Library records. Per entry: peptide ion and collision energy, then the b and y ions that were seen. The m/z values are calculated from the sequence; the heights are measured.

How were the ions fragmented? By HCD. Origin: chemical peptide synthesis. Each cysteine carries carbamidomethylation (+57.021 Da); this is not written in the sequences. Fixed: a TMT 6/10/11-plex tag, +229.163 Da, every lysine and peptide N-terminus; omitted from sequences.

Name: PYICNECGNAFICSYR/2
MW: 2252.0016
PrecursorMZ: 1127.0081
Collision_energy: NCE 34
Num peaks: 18
175.119 35 y1
327.223 6 b1
338.182 8 y2
425.214 17 y3
490.286 100 b2
585.245 23 y4
603.370 62 b3
698.329 11 y5
763.401 23 b4
845.397 15 y6
877.444 17 b5
916.435 29 y7
1006.487 24 b6
1087.499 9 y9
1247.530 14 y10
1337.582 8 b9
1408.619 7 b10
1650.646 11 y13

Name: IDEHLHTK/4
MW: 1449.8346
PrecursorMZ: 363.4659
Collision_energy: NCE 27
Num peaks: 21
239.165 10 y2(2+)
288.847 8 y5(3+)
307.695 8 y3(2+)
325.513 12 b6(3+)
331.861 15 y6(3+)
343.254 12 b1
362.695 15 b4(2+)
364.237 12 y4(2+)
370.203 4 y7(3+)
376.276 55 y1
419.237 4 b5(2+)
432.766 10 y5(2+)
458.281 100 b2
477.323 30 y2
487.766 8 b6(2+)
497.288 2 y6(2+)
554.801 3 y7(2+)
587.324 16 b3
614.382 6 y3
724.383 8 b4
837.467 10 b5

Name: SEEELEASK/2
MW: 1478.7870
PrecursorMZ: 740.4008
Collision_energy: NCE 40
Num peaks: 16
317.202 39 b1
376.276 45 y1
446.245 55 b2
463.308 48 y2
534.345 52 y3
575.287 56 b3
663.387 29 y4
704.330 100 b4
776.472 18 y5
817.414 42 b5
905.514 10 y6
946.457 48 b6
1017.494 22 b7
1034.557 7 y7
1104.526 8 b8
1163.599 3 y8

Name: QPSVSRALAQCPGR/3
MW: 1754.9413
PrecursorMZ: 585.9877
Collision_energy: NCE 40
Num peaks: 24
175.119 79 y1
232.140 2 y2
329.193 34 y3
358.229 86 b1
442.761 19 b6(2+)
478.280 7 b7(2+)
489.224 21 y4
514.775 2 y9(2+)
534.822 8 b8(2+)
542.314 29 b3
558.291 4 y10(2+)
570.340 28 b9(2+)
617.282 21 y5
634.370 40 b10(2+)
641.382 29 b4
651.341 6 y12(2+)
688.320 54 y6
699.867 100 y13(2+)
714.385 20 b11(2+)
728.414 11 b5
791.422 22 b13(2+)
801.404 98 y7
872.441 46 y8
884.515 3 b6

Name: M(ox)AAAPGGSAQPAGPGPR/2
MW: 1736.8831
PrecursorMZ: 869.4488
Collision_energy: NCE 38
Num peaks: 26
175.119 3 y1
272.172 3 y2
377.206 20 b1
426.246 9 y4
448.243 13 b2
483.267 9 y5
519.280 26 b3
554.305 2 y6
574.794 6 y13(2+)
590.317 28 b4
610.313 2 y14(2+)
651.357 20 y7
744.391 1 b6
779.416 5 y8
850.453 7 y9
888.445 1 b8
937.485 4 y10
959.482 1 b9
994.506 5 y11
1051.528 8 y12
1087.540 4 b10
1148.581 100 y13
1219.618 25 y14
1255.630 1 b12
1290.655 18 y15
1361.692 17 y16

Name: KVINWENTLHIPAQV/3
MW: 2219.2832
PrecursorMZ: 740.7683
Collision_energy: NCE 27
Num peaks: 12
246.145 13 y2
317.182 3 y3
343.752 3 b2(2+)
400.294 3 b3(2+)
414.235 84 y4
527.319 7 y5
664.378 4 y6
722.422 16 b8(2+)
778.964 38 b9(2+)
847.493 100 b10(2+)
904.035 81 b11(2+)
988.080 4 b13(2+)

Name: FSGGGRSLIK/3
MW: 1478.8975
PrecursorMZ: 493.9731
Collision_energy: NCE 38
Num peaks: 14
376.276 100 y1
396.222 31 b6(2+)
439.738 7 b7(2+)
464.271 7 b2
480.314 3 y7(2+)
489.360 90 y2
496.280 10 b8(2+)
508.824 8 y8(2+)
521.292 9 b3
552.340 26 y9(2+)
578.314 9 b4
602.444 16 y3
635.335 14 b5
689.476 28 y4

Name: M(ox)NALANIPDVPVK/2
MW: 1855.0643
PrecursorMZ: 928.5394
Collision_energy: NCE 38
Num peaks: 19
376.276 53 y1
377.206 6 b1
475.344 4 y2
491.249 5 b2
562.286 11 b3
572.397 100 y3
671.465 45 y4
675.370 8 b4
683.419 5 y11(2+)
746.407 8 b5
786.492 3 y5
860.450 14 b6
883.545 48 y6
973.534 6 b7
996.629 5 y7
1110.672 3 y8
1181.709 3 y9
1185.614 2 b9
1294.793 2 y10